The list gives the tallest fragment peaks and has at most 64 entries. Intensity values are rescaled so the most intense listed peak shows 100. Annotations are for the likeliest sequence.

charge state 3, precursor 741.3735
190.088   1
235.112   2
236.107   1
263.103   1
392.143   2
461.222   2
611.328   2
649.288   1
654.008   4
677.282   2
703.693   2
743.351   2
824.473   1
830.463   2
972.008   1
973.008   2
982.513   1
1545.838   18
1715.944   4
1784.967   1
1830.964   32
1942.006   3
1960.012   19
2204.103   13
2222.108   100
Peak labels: 824.473 y7 | 1545.838 y13 | 1715.944 y15 | 1830.964 y16 | 1960.012 y17 | 654.008 y17 3+ | 263.103 b2 | 392.143 b3 | 677.282 b6 | 1942.006 y17-H2O | 972.008 y17-NH3 2+ | 235.112 a2 | 649.288 a6 | 2222.108 precursor
Potential peptides:
#1 DFEDGIGK[hydroxyisobutyryl]ELHAHLLAQDK | 0.35
Precursor neutral mass: 2221.099 Da

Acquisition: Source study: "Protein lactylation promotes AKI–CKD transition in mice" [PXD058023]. The sample comes from Mus musculus. Recorded for this sample: material: kidney. The sample was digested using trypsin. The experiment used timsTOF Pro as its mass spectrometer. Multiply charged fragments may be listed at their singly charged m/z, since the data were charge-deconvoluted.